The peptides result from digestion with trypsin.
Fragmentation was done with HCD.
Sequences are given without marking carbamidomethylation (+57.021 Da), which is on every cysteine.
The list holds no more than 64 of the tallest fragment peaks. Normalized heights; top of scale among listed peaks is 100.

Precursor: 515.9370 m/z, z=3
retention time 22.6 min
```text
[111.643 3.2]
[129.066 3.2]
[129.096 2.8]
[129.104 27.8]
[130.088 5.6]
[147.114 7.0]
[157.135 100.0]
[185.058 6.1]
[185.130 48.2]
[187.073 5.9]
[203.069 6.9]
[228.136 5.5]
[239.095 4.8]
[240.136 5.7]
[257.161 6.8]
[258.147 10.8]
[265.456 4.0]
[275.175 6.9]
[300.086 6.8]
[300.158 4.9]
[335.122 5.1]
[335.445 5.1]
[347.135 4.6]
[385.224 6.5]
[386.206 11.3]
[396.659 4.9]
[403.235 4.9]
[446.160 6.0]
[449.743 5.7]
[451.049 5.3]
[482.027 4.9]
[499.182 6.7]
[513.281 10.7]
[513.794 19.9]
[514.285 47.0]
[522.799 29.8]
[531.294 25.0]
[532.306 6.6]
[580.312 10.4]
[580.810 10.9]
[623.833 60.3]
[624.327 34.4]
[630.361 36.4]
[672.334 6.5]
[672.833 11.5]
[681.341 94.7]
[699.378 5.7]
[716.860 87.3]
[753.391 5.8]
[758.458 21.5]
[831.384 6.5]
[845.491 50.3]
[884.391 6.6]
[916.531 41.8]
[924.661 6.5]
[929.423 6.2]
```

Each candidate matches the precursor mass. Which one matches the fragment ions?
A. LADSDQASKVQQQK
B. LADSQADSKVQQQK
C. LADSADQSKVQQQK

Candidate A: LADSDQASKVQQQK.

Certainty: 0.99
Labelled peaks: {"157.135": "a_2", "681.341": "y_12^2", "716.860": "y_13^2", "623.833": "y_11^2", "845.491": "y_7", "185.130": "b_2", "514.285": "y_9-17^2", "916.531": "y_8", "630.361": "y_5", "522.799": "y_9^2", "129.104": "y_1-18", "531.294": "y_4", "758.458": "y_6", "513.794": "y_9-18^2", "672.833": "y_12-17^2", "386.206": "y_3-17", "580.810": "y_10^2 13C", "258.147": "y_2-17", "513.281": "y_4-18", "580.312": "y_10^2", "147.114": "y_1", "203.069": "DS internal", "275.175": "y_2", "257.161": "y_2-18", "672.334": "y_12-18^2", "385.224": "y_3-18", "185.058": "DS-18 internal", "187.073": "AD internal", "130.088": "y_1-17", "228.136": "VQ internal", "300.158": "b_3", "403.235": "y_3"}